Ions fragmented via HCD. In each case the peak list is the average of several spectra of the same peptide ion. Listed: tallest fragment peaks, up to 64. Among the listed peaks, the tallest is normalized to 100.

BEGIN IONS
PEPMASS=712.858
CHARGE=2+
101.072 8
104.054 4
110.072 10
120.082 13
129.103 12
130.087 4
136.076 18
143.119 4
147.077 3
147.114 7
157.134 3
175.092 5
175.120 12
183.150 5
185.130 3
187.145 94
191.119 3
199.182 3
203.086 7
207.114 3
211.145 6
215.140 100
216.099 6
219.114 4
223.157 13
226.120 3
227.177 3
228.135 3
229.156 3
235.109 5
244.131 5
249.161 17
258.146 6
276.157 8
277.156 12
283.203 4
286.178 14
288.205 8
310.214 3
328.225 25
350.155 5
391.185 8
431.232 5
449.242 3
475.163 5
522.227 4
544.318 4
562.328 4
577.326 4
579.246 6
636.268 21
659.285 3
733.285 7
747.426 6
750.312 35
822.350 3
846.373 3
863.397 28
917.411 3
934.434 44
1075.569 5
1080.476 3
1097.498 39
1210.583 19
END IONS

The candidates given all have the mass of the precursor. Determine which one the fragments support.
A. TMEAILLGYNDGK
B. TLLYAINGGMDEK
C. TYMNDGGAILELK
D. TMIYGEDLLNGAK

B, which is TLLYAINGGMDEK.

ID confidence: near certain
Fragment matches: 147.11 (y(1)) | 276.16 (y(2)) | 391.19 (y(3)) | 522.23 (y(4)) | 579.25 (y(5)) | 636.27 (y(6)) | 750.31 (y(7)) | 863.40 (y(8)) | 934.43 (y(9)) | 1097.50 (y(10)) | 1210.58 (y(11)) | 215.14 (b(2)) | 328.23 (b(3)) | 562.33 (b(5)) | 129.10 (y(1)-H2O) | 130.09 (y(1)-NH3) | 258.15 (y(2)-H2O) | 733.29 (y(7)-NH3) | 846.37 (y(8)-NH3) | 917.41 (y(9)-NH3) | 1080.48 (y(10)-NH3) | 310.21 (b(3)-H2O) | 544.32 (b(5)-H2O) | 187.15 (a(2)) | 157.13 (AI-CO internal) | 185.13 (AI internal) | 199.18 (LL-CO internal) | 207.11 (YA-CO internal) | 227.18 (LL internal) | 228.14 (IN internal) | 235.11 (YA internal) | 249.16 (LY-CO internal) | 277.16 (LY internal) | 104.05 (imm. M) | 136.08 (imm. Y)